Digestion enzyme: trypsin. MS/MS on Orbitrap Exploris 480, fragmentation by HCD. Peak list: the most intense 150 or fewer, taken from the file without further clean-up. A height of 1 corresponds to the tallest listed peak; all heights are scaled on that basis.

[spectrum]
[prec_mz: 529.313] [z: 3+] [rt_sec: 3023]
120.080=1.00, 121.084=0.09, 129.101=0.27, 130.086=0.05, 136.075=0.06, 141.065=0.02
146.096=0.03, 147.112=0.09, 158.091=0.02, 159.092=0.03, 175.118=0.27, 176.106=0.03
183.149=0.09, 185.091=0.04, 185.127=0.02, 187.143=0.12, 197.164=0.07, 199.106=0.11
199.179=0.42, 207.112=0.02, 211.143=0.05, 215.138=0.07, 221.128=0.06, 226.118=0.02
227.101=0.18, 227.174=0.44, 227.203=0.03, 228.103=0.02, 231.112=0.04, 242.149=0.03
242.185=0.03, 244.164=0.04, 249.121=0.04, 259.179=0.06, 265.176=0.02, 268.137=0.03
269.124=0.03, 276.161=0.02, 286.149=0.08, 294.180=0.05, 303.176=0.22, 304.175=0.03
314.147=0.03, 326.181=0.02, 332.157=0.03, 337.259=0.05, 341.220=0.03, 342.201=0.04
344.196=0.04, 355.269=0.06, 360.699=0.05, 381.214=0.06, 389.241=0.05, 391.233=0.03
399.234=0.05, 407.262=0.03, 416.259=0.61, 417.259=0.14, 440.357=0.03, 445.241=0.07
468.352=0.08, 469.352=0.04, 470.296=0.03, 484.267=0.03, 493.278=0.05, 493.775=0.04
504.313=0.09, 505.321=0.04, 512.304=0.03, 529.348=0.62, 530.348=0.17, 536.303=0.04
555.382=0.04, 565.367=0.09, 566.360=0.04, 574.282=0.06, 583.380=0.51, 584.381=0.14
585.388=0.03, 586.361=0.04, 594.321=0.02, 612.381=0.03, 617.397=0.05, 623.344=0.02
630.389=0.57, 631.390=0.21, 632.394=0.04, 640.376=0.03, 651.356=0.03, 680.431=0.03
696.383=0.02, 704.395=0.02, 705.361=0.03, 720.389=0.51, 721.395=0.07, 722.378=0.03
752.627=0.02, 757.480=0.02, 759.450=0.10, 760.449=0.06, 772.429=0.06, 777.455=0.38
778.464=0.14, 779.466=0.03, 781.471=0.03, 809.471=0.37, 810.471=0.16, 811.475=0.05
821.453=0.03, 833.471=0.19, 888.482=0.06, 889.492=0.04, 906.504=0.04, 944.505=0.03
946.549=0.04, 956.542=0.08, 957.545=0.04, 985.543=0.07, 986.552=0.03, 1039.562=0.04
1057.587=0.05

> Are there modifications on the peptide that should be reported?
The answer is no.

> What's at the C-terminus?
R, that is, arginine.

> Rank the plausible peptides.
* KLLLDPEFTLLQR: confident, 99%

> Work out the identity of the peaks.
imm(F) = 120.080, imm(F) isotope = 121.084, y1-17 = 158.091, y1 = 175.118, internal TL-28 = 187.143, internal PE-28 = 199.106, internal LL-28 = 199.179, internal TL = 215.138, internal FT-28 = 221.128, internal PE = 227.101, internal LL = 227.174, internal PE isotope = 228.103, internal FT-18 = 231.112, internal LQ = 242.149, b2 = 242.185, internal FT = 249.121, y4^2 = 265.176, y2-17 = 286.149, y2 = 303.176, b3-18 = 337.259, internal LLD = 342.201, b3 = 355.269, y3-17 = 399.234, y3 = 416.259, y3 isotope = 417.259, a4 = 440.357, y7-17^2 = 445.241, b4 = 468.352, b4 isotope = 469.352, y8-18^2 = 493.278, y8-18^2 isotope = 493.775, a5 = 555.382, b5-18 = 565.367, b5 = 583.380, b5 isotope = 584.381, b5 2nd isotope = 585.388, y5-18 = 612.381, y5 = 630.389, y5 isotope = 631.390, y5 2nd isotope = 632.394, b6 = 680.431, y6-18 = 759.450, y6-18 isotope = 760.449, y6 = 777.455, y6 isotope = 778.464, y6 2nd isotope = 779.466, b7 = 809.471, b7 isotope = 810.471, b7 2nd isotope = 811.475, y7-18 = 888.482, y7-18 isotope = 889.492, y7 = 906.504, b8 = 956.542, b8 isotope = 957.545, y8-18 = 985.543, y8-18 isotope = 986.552, b9 = 1057.587